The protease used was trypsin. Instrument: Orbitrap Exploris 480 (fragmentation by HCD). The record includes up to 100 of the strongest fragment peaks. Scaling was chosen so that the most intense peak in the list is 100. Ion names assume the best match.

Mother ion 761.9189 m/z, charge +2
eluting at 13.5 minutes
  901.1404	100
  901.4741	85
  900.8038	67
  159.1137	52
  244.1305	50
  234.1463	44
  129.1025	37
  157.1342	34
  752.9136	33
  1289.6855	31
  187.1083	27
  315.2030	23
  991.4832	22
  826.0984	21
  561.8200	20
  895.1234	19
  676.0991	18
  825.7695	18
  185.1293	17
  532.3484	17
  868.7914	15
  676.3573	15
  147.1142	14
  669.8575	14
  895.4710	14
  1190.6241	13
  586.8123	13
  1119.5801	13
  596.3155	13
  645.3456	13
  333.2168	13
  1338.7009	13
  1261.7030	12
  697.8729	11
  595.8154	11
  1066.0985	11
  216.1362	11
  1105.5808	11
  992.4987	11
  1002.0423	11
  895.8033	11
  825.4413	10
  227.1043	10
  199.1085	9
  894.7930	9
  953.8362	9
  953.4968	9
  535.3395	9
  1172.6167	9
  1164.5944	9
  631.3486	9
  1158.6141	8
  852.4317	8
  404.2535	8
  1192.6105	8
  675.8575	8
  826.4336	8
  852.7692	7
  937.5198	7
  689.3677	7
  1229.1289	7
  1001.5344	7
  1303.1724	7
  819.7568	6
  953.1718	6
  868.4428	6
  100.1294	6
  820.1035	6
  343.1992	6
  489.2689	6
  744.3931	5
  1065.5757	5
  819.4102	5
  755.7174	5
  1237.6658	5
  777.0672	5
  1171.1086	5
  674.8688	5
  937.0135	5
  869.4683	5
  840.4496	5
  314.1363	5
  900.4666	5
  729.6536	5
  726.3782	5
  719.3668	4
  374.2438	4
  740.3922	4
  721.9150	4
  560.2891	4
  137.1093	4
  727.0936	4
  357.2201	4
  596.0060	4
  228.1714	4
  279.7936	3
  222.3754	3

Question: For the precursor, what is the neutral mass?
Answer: 1521.823 Da, which is the difference m/z − 1.00728 multiplied by 2.

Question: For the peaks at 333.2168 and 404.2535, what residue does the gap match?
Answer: With a residue mass of 71.0371, alanine (A) matches the gap of 71.0367.

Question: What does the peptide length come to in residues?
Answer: 14 residues in total.

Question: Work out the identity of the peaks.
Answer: y1 +K = 147.1142; y2 +S = 234.1463; y3 +V = 333.2168; y4 +A = 404.2535; y5 +K = 532.3484; y10++ = 561.8200; y11 +D = 1237.6658; y12 +T = 1338.7009; y12++ = 669.8575; b2 +AI = 185.1293; b9 = 991.4832; b10 +K = 1119.5801; b10++ = 560.2891; b11 +A = 1190.6241; b11++ = 595.8154; b12 +V = 1289.6855; b12++ = 645.3456; y1-H2O = 129.1025; y2-H2O = 216.1362; y3-H2O = 315.2030; y10-NH3 = 1105.5808; b11-H2O = 1172.6167; b11-H2O++ = 586.8123; a2 = 157.1342; a12 = 1261.7030; parent-H2O++ = 752.9136; b11++ iso1 = 596.3155

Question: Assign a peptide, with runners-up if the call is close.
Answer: AITDTFRADKAVSK
Confidence: 99%

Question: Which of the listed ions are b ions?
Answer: b2, b9, b10, b11 and b12.